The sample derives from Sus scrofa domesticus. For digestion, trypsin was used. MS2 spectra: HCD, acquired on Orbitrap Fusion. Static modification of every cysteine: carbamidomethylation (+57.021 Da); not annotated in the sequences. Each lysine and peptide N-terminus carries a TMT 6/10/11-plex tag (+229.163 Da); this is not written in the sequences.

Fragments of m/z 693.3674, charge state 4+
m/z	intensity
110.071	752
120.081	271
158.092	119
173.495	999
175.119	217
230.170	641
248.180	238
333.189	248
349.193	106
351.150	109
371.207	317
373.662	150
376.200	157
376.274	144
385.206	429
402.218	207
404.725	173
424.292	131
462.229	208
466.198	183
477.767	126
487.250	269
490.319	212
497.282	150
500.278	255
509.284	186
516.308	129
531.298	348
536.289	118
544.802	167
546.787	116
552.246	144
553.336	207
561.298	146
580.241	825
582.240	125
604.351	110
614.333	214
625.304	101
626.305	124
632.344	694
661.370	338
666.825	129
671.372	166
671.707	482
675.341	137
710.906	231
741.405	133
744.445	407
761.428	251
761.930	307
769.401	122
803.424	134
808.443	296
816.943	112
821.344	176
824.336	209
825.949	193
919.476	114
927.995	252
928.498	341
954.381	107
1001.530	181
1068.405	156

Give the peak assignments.
  110.071 Imm-H
  120.081 Imm-F
  230.170 intact tag
  376.200 b5-H2O 2+
  376.274 y1
  385.206 b5 2+
  424.292 y4 2+
  487.250 b7 2+
  490.319 y3
  531.298 b3
  553.336 y6 2+
  604.351 a4
  614.333 b4-H2O
  625.304 b9 2+
  632.344 b4
  661.370 y8 2+
  666.825 b10-H2O 2+
  710.906 y9 2+
  741.405 a5
  761.428 y10 2+
  761.930 y10 2+ M+1
  769.401 b5
  816.943 y11-H2O 2+
  825.949 y11 2+
  919.476 y13-NH3 2+
  927.995 y13 2+
  928.498 y13 2+ M+1
  1001.530 y14 2+

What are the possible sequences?
ATETHFGFETVSEEEKGGK (confidence 99%)

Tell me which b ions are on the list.
b3, b4, b5, b7 and b9.

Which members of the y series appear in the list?
y1, y3, y4, y6, y8, y9, y10, y11, y13 and y14.